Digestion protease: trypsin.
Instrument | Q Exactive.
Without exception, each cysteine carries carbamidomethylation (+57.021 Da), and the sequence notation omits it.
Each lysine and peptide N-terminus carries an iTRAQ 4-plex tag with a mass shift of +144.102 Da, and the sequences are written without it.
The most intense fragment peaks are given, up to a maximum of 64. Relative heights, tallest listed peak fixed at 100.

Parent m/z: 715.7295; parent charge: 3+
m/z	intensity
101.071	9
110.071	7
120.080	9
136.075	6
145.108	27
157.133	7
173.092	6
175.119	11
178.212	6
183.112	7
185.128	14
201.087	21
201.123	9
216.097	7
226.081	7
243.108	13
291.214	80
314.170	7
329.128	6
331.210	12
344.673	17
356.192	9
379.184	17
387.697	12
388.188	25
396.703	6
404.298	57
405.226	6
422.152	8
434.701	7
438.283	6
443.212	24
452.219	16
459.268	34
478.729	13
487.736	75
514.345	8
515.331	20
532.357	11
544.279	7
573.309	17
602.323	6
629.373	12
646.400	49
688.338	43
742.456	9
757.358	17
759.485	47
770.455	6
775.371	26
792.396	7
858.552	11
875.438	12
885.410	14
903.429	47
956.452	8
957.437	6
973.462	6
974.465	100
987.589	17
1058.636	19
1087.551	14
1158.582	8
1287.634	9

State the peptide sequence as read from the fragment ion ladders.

Precursor at m/z 715.7295 and 3+, hence neutral mass 2144.167 Da.

y-ion ladder, read starting at the C-terminus, from H2O plus a proton (19.018):
y1 291.214: +272.196 = K(+144.10)
y2 404.298: +113.084 = L/I
y3 532.357: +128.059 = Q
y4 646.400: +114.043 = N
y5 759.485: +113.085 = L/I
y6 858.552: +99.067 = V
y7 987.589: +129.037 = E
y8 1058.636: +71.047 = A
Delta (MH+ - last y): 1086.54 = residues left unassigned

From the N-terminus, the b series, with one proton (1.007) as its origin:
b2 331.210: +330.203 = a gap that may be S + V, after taking off the terminal +144.10 (this step gives no order)
b3 459.268: +128.058 = Q
b4 573.309: +114.041 = N
b5 688.338: +115.029 = D
b6 775.371: +87.033 = S
b7 903.429: +128.058 = Q
b8 974.465: +71.036 = A
b9 1087.551: +113.086 = L/I
b10 1158.582: +71.031 = A
b11 1287.634: +129.052 = E

The steps fix {330.203}QNDSQALAEVLNQLK, where a mass stands for residues that they leave open. L stands for leucine or isoleucine, which have the same mass.

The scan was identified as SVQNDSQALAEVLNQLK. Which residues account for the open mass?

330.203 Da is [iTRAQ4plex]-SV, whose residues add up to 330.203.
Total: 2144.168 Da calculated, 2144.167 Da from the precursor.

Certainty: high
What each peak is: 974.465 [b8] | 291.214 [y1] | 404.298 [y2] | 646.400 [y4] | 759.485 [y5] | 903.429 [b7] | 688.338 [b5] | 459.268 [b3] | 145.108 [intact tag] | 775.371 [b6] | 201.087 [internal AE] | 515.331 [y3-NH3] | 1058.636 [y8] | 987.589 [y7] | 757.358 [b6-H2O] | 573.309 [b4] | 185.128 [internal AL] | 1087.551 [b9] | 885.410 [b7-H2O] | 243.108 [internal QN] | 331.210 [b2] | 629.373 [y4-NH3] | 875.438 [a7] | 532.357 [y3] | 858.552 [y6] | 742.456 [y5-NH3] | 356.192 [internal LNQ] | 1287.634 [b11] | 101.071 [Imm-Q] | 1158.582 [b10] | 956.452 [b8-H2O] | 514.345 [y3-H2O] | 314.170 [internal LAE] | 157.133 [internal AL-CO] | 216.097 [internal SQ] | 957.437 [b8-NH3] | 173.092 [internal AE-CO]